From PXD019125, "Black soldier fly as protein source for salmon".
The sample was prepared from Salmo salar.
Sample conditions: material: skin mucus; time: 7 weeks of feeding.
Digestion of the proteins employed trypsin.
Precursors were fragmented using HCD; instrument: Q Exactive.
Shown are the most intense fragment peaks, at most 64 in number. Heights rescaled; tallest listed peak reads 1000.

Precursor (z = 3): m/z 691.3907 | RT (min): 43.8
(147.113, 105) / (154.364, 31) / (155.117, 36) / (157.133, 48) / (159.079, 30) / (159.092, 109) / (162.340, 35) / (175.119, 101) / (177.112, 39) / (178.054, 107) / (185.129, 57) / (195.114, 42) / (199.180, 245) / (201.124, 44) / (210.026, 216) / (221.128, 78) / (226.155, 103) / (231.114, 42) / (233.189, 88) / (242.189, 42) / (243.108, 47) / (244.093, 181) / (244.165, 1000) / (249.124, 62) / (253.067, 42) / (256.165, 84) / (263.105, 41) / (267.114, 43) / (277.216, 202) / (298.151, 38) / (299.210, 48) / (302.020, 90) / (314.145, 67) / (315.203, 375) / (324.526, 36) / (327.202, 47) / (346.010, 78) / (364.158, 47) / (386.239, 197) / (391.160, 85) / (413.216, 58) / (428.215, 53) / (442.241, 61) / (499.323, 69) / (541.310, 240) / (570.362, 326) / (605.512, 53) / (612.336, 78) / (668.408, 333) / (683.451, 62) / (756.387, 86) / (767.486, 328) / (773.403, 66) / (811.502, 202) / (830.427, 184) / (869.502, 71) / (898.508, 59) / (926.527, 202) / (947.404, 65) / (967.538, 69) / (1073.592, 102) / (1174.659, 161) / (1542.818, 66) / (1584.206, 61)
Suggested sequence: ILKAGGQVMTFDQLALAAPK 99%
Mods: none
Chemical formula: C94H158N24O26S
Error: +0.1 ppm
Explained intensity: 64%
Backbone bonds with an ion: 13 of 19
Measured neutral mass: 2071.150 Da
Residues whose order the peaks leave open: I1-Q7
Explained peaks: 147.113 y1+ | 157.133 internal LA-CO | 185.129 internal LA | 199.180 a2+ | 221.128 internal TF-CO | 226.155 y2-H2O+ | 231.114 internal VM | 243.108 internal GGQ | 244.093 internal DQ | 244.165 y2+ | 249.124 internal TF | 256.165 internal ALA | 263.105 internal FD | 314.145 internal AGGQ | 315.203 y3+ | 327.202 internal ALAA | 386.239 y4+ | 391.160 internal FDQ | 428.215 internal DQLA | 499.323 y5+ | 570.362 y6+ | 668.408 b7+ | 683.451 y7+ | 767.486 b8+ | 811.502 y8+ | 898.508 b9+ | 926.527 y9+ | 1073.592 y10+ | 1174.659 y11+